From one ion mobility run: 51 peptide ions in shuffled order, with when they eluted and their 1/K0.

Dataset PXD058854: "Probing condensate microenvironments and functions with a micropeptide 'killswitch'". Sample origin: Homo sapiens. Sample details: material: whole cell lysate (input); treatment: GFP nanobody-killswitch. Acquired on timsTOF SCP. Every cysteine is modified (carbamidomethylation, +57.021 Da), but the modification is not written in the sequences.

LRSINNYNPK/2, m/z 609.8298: 15.5 min, 1/K0 0.941
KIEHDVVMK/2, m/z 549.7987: 12.7 min, 1/K0 0.885
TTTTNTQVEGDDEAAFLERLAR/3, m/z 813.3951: 42.7 min, 1/K0 1.027
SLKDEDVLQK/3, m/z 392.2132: 18.8 min, 1/K0 0.701
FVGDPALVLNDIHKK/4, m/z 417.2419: 37.2 min, 1/K0 0.718
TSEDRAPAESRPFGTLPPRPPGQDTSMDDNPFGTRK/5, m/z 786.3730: 33.4 min, 1/K0 1.040
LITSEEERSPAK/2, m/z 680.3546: 13.9 min, 1/K0 1.015
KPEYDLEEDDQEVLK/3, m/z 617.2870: 28.6 min, 1/K0 0.888
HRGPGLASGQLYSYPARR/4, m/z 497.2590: 21.5 min, 1/K0 0.837
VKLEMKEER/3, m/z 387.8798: 14.3 min, 1/K0 0.710
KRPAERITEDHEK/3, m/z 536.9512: 10.6 min, 1/K0 0.794
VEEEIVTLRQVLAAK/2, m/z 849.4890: 43.0 min, 1/K0 1.154
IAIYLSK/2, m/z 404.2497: 30.7 min, 1/K0 0.736
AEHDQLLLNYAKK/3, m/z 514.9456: 24.7 min, 1/K0 0.821
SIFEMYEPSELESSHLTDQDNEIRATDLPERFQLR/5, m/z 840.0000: 49.4 min, 1/K0 1.041
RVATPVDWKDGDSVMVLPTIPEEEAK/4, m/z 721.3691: 44.9 min, 1/K0 1.005
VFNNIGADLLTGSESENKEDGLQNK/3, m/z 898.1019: 41.0 min, 1/K0 1.010
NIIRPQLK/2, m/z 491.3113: 20.2 min, 1/K0 0.860
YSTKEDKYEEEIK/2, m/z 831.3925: 15.7 min, 1/K0 1.057
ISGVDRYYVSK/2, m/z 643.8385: 20.6 min, 1/K0 0.973
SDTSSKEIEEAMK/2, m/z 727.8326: 19.6 min, 1/K0 1.057
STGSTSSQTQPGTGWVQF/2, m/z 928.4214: 42.9 min, 1/K0 1.075
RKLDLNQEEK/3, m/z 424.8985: 12.3 min, 1/K0 0.738
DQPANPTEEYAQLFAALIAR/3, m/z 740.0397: 63.3 min, 1/K0 1.006
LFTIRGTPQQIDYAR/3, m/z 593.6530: 34.7 min, 1/K0 0.841
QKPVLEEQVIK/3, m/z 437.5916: 24.3 min, 1/K0 0.765
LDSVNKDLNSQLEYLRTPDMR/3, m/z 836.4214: 59.8 min, 1/K0 1.078
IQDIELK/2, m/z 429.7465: 25.6 min, 1/K0 0.798
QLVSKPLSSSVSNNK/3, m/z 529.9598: 18.7 min, 1/K0 0.857
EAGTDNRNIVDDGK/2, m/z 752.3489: 13.0 min, 1/K0 1.033
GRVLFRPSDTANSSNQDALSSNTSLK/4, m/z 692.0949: 27.3 min, 1/K0 0.960
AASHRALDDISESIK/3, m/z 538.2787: 24.0 min, 1/K0 0.830
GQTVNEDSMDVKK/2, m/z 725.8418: 14.1 min, 1/K0 0.995
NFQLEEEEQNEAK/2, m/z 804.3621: 23.9 min, 1/K0 1.056
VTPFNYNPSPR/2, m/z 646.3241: 28.7 min, 1/K0 0.939
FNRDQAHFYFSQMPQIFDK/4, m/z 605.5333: 45.3 min, 1/K0 0.848
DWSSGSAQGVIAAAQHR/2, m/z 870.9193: 31.5 min, 1/K0 1.153
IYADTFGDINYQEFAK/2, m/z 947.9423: 44.5 min, 1/K0 1.162
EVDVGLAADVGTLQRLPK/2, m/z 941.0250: 43.0 min, 1/K0 1.258
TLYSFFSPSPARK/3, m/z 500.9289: 37.9 min, 1/K0 0.791
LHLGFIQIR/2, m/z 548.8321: 43.1 min, 1/K0 0.900
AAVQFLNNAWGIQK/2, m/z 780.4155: 43.9 min, 1/K0 1.048
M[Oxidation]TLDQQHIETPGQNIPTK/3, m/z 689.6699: 28.6 min, 1/K0 0.904
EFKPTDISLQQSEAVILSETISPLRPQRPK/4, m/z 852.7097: 51.9 min, 1/K0 1.049
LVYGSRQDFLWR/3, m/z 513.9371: 37.0 min, 1/K0 0.784
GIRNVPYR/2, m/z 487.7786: 15.2 min, 1/K0 0.844
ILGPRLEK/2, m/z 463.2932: 20.0 min, 1/K0 0.838
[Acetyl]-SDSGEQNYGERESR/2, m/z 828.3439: 12.1 min, 1/K0 1.038
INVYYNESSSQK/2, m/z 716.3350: 20.6 min, 1/K0 1.000
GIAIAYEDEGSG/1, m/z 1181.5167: 29.9 min, 1/K0 1.430
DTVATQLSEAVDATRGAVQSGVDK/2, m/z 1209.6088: 45.2 min, 1/K0 1.373